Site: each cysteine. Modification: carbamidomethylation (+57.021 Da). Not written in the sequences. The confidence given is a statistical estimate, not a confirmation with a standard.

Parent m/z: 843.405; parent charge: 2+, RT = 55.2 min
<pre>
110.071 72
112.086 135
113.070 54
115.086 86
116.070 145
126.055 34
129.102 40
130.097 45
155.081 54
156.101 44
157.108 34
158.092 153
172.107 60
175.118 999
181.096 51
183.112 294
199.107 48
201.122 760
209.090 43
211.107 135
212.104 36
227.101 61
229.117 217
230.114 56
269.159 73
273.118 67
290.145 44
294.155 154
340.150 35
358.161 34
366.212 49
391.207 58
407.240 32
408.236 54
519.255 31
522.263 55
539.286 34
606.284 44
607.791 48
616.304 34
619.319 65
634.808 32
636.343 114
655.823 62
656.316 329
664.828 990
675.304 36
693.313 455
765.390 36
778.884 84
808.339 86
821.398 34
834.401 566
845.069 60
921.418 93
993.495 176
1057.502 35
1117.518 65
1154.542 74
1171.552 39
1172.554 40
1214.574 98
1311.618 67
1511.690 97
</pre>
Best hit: EVEPPGRLDSSTQDR - high
Modifications: none; Chemical formula: C68H112N22O28; Calculated monoisotopic mass: 1684.8016 Da; Intensity explained: 79%; Bond coverage: 12 of 14; Source protein: Bromodomain-containing protein 7 (BRD7, Q9NPI1); Residues: 503-517; Organism: Homo sapiens; Residues the ladder does not order: P5-R7
Matched peaks: 175.118 -> y1, 290.145 -> y2, 519.255 -> y4, 606.284 -> y5, 693.313 -> y6, 808.339 -> y7, 921.418 -> y8, 616.304 -> y11(2+), 664.828 -> y12(2+), 778.884 -> y14(2+), 229.117 -> b2, 358.161 -> b3, 765.390 -> b7, 993.495 -> b9, 634.808 -> b12(2+), 1511.690 -> b14, 157.108 -> y1-18, 158.092 -> y1-17, 273.118 -> y2-17, 675.304 -> y6-18, 1117.518 -> y10-17, 1214.574 -> y11-17, 607.791 -> y11-17(2+), 1311.618 -> y12-17, 655.823 -> y12-18(2+), 656.316 -> y12-17(2+), 211.107 -> b2-18, 340.150 -> b3-18, 201.122 -> a2, 834.401 -> precursor-18(2+), 155.081 -> int. PG, 199.107 -> int. EP-28, 209.090 -> int. EP-18, 212.104 -> int. TQ-18, 227.101 -> int. EP, 230.114 -> int. TQ, 408.236 -> int. PPGR, 636.343 -> int. PPGRLD, 112.086 -> R-17 immonium

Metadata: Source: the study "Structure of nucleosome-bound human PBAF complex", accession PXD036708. Sample: Homo sapiens. Sample conditions: strain: Expi293F; material: purified recombinant PBAF complex bound to acetylated nucleosome; treatment: DSS cross-linking with ADP-BeF3. Protein cleavage by trypsin. Spectra were acquired by HCD fragmentation; the instrument was Q Exactive.